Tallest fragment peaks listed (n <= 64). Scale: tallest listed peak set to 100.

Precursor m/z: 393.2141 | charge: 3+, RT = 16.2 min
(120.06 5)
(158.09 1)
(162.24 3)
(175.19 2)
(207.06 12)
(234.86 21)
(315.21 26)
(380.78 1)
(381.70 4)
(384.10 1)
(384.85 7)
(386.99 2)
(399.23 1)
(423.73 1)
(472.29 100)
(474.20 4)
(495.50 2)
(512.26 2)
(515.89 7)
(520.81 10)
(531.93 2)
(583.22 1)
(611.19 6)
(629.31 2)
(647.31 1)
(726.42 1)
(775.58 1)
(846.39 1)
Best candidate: FSPAKEELTR
Confidence: secure, 99%
Runners-up: none close
Modified residues: none | Elemental formula: C52H84N14O17 | Calculated mass: 1176.6139 Da | Matched intensity: 62% | Bonds covered: 3 of 9 | Source protein: Capsular polysaccharide biosynthesis protein CpsC (C8U37_102131, A0A2T5IQD2) | Precursor neutral mass: 1176.620 Da | Residues the ladder does not order: P3-K5, E6-R10
Matched peaks: a2+ (207.06), b2+ (234.86), y8++ (472.29), y9++ (515.89), y5+ (647.31)

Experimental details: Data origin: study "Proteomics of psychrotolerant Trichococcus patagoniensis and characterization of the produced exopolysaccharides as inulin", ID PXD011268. Sample origin: Trichococcus patagoniensis. Sample details: strain: DSM 18806T; material: cells; treatment: growth at 0 °C; extract: French press lysate, in-gel tryptic digest; fraction: gel slice d. Digestion enzyme: trypsin. The instrument was LTQ Orbitrap, and the fragmentation method was CID. Fragment masses are of low resolution, good to about 0.5 m/z.